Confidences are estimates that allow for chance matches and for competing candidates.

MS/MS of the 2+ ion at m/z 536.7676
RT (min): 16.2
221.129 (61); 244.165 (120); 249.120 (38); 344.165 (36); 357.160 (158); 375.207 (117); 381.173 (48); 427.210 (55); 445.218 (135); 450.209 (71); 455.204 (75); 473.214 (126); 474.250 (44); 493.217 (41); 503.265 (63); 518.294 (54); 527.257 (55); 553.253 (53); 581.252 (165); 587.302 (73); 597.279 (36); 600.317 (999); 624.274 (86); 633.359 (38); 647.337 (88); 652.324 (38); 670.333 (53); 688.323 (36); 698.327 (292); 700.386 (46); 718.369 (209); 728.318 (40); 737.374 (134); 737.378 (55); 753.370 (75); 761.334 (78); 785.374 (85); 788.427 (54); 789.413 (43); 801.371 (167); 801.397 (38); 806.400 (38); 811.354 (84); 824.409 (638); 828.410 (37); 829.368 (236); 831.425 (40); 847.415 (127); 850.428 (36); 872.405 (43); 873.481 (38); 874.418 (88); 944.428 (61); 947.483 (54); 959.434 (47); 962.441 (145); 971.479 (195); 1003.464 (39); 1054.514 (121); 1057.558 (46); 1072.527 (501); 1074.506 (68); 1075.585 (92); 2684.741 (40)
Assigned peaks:
  244.165 y2 +PK
  375.207 y3 +M
  503.265 y4 +Q
  600.317 y5 +P
  737.378 y6 +H
  824.409 y7 +S
  971.479 y8 +F
  249.120 b2 +TF
  473.214 b4 +SH
  698.327 b6 +PQ
  829.368 b7 +M
  806.400 y7-H2O
  455.204 b4-H2O
  811.354 b7-H2O
  221.129 a2
  445.218 a4
  670.333 a6
  801.371 a7
  1072.527 precursor
  357.160 int. PQM
  450.209 int. SHPQ
Candidates, best first:
* TFSHPQMPK [high, 99%]
Mods: none; Chemical formula: C48H73N13O13S; Monoisotopic mass: 1071.5172 Da; Precursor error: +3.3 ppm; Precursor neutral mass: 1071.521 Da; Order not fixed by the main ion series: P8-K9

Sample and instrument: The sample originates from Adineta vaga. Sample details: material: whole animal soluble protein extract. Digestion was done with trypsin. The experiment used timsTOF Pro as its mass spectrometer.